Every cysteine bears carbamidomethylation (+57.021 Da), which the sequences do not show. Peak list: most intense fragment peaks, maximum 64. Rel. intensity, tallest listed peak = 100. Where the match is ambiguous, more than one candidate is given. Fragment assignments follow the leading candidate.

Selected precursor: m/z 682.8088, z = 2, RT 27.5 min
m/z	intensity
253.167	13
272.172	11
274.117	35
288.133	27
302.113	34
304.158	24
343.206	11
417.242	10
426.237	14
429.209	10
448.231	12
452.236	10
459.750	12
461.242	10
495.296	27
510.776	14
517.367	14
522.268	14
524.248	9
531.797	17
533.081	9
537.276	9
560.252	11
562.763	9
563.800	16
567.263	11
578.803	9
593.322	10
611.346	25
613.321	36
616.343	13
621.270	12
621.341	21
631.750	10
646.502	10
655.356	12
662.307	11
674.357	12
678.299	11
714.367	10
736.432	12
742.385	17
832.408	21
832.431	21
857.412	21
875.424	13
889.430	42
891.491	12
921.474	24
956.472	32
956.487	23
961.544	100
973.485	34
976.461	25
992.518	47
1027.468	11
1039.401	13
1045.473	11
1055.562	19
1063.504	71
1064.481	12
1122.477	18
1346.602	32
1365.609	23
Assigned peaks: 274.117 [a2] | 302.113 [b2] | 304.158 [y2] | 417.242 [y3] | 616.343 [y5] | 832.408 [y7] | 889.430 [y8] | 976.461 [y9] | 1045.473 [y10-H2O] | 1063.504 [y10]
Candidates: {"DWSSGDTQALER": "very strong, 99%"}
Modified residues: none
Mass error: +1.9 ppm
Cleavages seen: 7 of 11
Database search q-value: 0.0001
Organism: Caulobacter vibrioides
Measured neutral mass: 1363.603 Da
Order taken from the database: D1-W2, D6-T7, Q8-A9, E11-R12

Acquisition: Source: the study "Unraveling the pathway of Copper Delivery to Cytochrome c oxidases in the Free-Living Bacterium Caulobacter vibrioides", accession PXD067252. The sample was sourced from Caulobacter vibrioides NA1000. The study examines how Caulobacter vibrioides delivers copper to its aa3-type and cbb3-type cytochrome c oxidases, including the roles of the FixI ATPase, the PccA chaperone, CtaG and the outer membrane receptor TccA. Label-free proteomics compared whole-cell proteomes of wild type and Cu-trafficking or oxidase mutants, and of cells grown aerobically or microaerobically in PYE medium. Sample conditions: strain: NA1000; material: whole cells. Proteins were digested with trypsin. The data come from timsTOF Pro.